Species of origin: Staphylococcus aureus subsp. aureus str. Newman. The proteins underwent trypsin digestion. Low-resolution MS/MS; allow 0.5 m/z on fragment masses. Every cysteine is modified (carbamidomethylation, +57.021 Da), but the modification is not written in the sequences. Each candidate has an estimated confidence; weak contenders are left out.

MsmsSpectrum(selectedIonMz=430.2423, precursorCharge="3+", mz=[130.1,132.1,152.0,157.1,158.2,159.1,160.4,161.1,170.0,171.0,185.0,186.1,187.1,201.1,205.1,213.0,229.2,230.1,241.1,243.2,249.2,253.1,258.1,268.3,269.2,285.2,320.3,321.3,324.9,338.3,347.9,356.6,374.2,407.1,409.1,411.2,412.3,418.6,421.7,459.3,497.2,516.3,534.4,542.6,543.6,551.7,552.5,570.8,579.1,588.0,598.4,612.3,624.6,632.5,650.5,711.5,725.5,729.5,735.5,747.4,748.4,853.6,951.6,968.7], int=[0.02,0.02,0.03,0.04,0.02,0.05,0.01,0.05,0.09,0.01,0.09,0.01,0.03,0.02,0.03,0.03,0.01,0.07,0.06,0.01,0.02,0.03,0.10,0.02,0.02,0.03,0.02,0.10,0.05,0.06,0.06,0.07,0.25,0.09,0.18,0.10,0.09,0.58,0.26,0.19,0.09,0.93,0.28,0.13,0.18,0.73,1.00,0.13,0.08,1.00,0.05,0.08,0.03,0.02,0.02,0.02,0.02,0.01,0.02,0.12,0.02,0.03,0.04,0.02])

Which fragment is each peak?
185.0 is y1 +R[Label:13C(6)15N(4)], 321.3 is y2 +K[Label:13C(6)15N(2)], 161.1 is y2++, 747.4 is y6, 374.2 is y6++, 459.3 is y8++ +GL, 516.3 is y9++ +N, 551.7 is y10++ +A, 258.1 is b2 +WA, 320.3 is b6++, 421.7 is y7-H2O++, 411.2 is b4-H2O, 418.6 is b8-H2O++, 230.1 is a2, 748.4 is y6 M+1

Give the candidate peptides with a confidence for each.
WANGLPLTDK[Label:13C(6)15N(2)]R[Label:13C(6)15N(4)] (confidence 0.99)

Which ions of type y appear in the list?
y1, y2, y6, y8, y9 and y10.